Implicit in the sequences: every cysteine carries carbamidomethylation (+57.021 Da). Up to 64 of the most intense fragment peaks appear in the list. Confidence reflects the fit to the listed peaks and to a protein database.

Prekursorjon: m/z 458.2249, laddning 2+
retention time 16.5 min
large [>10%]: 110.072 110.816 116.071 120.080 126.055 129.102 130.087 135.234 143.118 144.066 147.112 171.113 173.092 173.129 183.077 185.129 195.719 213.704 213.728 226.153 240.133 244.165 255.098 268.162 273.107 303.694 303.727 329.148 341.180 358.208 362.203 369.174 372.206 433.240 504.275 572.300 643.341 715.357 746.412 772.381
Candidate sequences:
- (+42.01)-TEADVNPK, very high
Modified residues: acetylation on the N-terminus
Formula: C38H62N10O16
Precursor error: +0.8 ppm
Protein match: NHP2-like protein 1 (SNU13, P55769)
Protein positions: 2-9
Taxon: Homo sapiens
Residues whose order the peaks leave open: D4-V5
Matched peaks: [(116.07, "a1"), (129.10, "y1-H2O"), (130.09, "y1-NH3"), (144.07, "b1"), (147.11, "y1"), (226.15, "y2-H2O"), (244.17, "y2"), (255.10, "b2-H2O"), (273.11, "b2"), (341.18, "y3-NH3"), (358.21, "y3"), (572.30, "y5"), (643.34, "y6"), (772.38, "y7")]

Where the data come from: Organism: Homo sapiens. The study identifies proteins associated with VCX3A in the nuclei of A375 melanoma and PC-9 lung adenocarcinoma cells. Cells carrying a doxycycline-inducible 3xFlag-VCX3A construct were grown with or without doxycycline, and the uninduced samples served as matched anti-Flag immunoprecipitation controls. Conditions of this sample: material: nuclear extract; genotype: doxycycline-inducible 3xFlag-VCX3A; extract: anti-Flag immunoprecipitate. enzyme=trypsin. How were the spectra acquired? On Q Exactive HF, using HCD.